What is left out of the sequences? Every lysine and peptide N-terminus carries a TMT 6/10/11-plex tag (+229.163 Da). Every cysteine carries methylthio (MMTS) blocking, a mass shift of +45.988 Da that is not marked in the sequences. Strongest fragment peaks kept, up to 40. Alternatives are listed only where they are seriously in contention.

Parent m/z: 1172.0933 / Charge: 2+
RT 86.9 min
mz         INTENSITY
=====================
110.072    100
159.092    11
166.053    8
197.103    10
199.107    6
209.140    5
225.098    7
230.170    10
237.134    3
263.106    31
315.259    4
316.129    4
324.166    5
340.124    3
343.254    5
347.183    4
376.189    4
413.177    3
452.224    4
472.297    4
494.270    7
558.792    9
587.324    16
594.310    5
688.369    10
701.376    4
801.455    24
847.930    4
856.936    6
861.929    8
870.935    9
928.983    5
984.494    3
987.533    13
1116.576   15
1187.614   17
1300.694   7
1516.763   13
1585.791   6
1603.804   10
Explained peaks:
110.072 imm(H)
263.106 y2
801.455 b5
1187.614 b8
587.324 b3
1116.576 b7
987.533 b6
1516.763 b11
159.092 imm(W)
688.369 b4
197.103 internal SH-CO
1603.804 b12
230.170 intact tag
870.935 b13^2
861.929 b13-H2O^2
166.053 y1
1300.694 b9
225.098 internal SH
199.107 y2-CH4SO
1585.791 b12-H2O
324.166 internal SHV
209.140 internal HV-CO
343.254 b1
315.259 a1
472.297 b2
452.224 internal SHVQ
316.129 internal WE
376.189 y3
237.134 internal HV
340.124 internal DSH
984.494 b15^2
Best candidate: LEDTLWEALTDSHVQIPM(ox) [good]; or LEDTLWEALTDSHVQIP(ox)M [speculative]
The doubt is over which residue is modified.
Modifications: oxidation on M18
Formula: C101[13C]4H164N23[15N]O34S
Calculated monoisotopic mass: 2342.1667 Da
Share of listed intensity explained: 89%
Neutral mass: 2342.172 Da
Order not fixed by the main ion series: T10-D11, V14-Q15

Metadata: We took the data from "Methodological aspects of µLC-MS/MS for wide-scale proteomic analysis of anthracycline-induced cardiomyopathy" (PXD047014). Sample from Oryctolagus cuniculus. Conditions of this sample: strain: New Zealand White; material: left ventricular myocardium; tmt channels: daunorubicin-treated and saline control, 3 animals each. Digestion of the proteins employed trypsin. The spectra come from Q Exactive, and fragmentation was by HCD.